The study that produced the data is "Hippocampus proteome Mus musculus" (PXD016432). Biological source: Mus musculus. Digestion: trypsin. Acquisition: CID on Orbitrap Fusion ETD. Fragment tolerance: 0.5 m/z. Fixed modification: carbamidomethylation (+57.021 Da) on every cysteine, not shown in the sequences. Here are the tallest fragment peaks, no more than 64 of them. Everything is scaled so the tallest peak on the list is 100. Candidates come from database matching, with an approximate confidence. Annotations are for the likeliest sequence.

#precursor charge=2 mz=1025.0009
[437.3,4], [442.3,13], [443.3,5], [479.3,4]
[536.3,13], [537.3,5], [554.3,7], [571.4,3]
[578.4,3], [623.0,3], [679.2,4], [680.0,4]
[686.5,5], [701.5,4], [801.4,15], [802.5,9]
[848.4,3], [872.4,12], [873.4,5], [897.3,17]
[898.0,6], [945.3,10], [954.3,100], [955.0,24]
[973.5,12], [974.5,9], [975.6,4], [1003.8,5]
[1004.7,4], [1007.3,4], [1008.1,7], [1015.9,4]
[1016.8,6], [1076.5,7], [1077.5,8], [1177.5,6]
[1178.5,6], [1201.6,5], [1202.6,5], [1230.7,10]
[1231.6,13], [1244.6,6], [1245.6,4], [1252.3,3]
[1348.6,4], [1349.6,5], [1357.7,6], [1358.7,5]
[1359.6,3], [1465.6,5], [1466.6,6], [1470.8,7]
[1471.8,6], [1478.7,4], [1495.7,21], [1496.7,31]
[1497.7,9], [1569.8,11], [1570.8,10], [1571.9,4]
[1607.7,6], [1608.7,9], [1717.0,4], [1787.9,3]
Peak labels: 442.3 (y4), 571.4 (y5 +E), 686.5 (y6 +D), 801.4 (y7 +D), 872.4 (y8 +A), 973.5 (y9 +T), 1201.6 (y11 +DI), 1348.6 (y12 +F), 1495.7 (y13 +F), 897.3 (y16 2+ +PTV), 954.3 (y17 2+ +N), 701.5 (b6), 848.4 (b7 +F), 1076.5 (b9 +DI), 1177.5 (b10 +T), 1607.7 (b14), 437.3 (b4-H2O), 536.3 (b5-H2O), 1230.7 (b11-H2O), 1231.6 (b11-NH3), 945.3 (b8-H2O or y17-H2O 2+), 443.3 (y4 13C), 802.5 (y7 13C), 873.4 (y8 13C), 974.5 (y9 13C), 1178.5 (b10 13C)
Rank 1: [+43.0058]-VNPTVFFDITADDEPLGR (confidence 85%) or anything else (confidence 15%)
Modified residues: carbamylation on the N-terminus
Molecular formula: C91H137N23O31
Calculated monoisotopic mass: 2047.9851 Da
Bond coverage: 11 of 17
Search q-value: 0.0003
Species: Mus musculus
Measured neutral mass: 2047.987 Da